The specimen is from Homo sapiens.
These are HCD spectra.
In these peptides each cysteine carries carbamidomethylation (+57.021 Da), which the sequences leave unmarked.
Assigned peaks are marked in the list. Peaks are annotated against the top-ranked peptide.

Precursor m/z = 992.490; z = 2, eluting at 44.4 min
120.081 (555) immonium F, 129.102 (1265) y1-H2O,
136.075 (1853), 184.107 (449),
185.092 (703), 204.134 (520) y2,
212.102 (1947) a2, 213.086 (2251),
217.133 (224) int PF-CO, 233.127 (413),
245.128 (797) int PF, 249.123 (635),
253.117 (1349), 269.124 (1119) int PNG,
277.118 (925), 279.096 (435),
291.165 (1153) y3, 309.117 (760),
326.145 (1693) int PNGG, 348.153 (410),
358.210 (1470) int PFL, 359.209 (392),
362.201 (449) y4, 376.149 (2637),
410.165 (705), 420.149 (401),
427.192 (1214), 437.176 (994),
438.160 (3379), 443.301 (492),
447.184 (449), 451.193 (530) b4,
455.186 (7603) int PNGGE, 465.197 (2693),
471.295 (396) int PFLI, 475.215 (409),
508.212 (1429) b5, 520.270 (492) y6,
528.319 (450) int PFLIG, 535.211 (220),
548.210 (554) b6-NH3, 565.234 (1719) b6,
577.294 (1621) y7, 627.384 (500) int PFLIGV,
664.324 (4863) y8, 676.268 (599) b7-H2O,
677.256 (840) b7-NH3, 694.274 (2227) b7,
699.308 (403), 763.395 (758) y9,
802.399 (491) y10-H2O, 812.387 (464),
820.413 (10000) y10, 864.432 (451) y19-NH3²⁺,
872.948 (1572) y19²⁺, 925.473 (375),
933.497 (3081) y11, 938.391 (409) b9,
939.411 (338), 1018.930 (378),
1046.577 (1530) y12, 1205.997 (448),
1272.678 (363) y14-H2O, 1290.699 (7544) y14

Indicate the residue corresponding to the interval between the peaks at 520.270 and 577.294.
The gap comes to 57.024. The residue that fits is glycine (G), residue mass 57.021.

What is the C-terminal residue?
K (lysine).

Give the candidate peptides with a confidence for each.
#1 (pyro)-QQPNGGEPFLIGVSGGTASGK	99%